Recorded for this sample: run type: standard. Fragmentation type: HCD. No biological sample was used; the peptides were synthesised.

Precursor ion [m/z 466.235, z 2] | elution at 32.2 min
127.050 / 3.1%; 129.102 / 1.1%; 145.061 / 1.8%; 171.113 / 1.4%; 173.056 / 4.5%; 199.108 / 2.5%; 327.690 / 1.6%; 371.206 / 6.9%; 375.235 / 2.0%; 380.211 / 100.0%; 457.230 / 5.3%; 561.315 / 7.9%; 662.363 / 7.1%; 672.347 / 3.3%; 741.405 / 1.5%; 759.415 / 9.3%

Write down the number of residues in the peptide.
A total of 8 residues.

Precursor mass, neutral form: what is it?
Subtract 1.00728 from the m/z and multiply the result by 2: 930.455 Da.

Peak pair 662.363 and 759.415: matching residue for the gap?
The gap comes to 97.052. The residue that fits is proline (P), residue mass 97.053.

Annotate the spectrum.
y3+ (375.235), y4+ (561.315), y5+ (662.363), y6+ (759.415), y6++ (380.211), b2+ (173.056), y6-H2O+ (741.405), y6-H2O++ (371.206), a2+ (145.061), p-H2O++ (457.230), PT-CO internal (171.113), PT internal (199.108)

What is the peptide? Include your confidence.
GDPTWRIS
Confidence in the match: 99%
Could also be: n/a

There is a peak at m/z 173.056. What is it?
The ion observed at m/z 173.056 is b2+. It represents the first 2 residues (GD), charge 1+.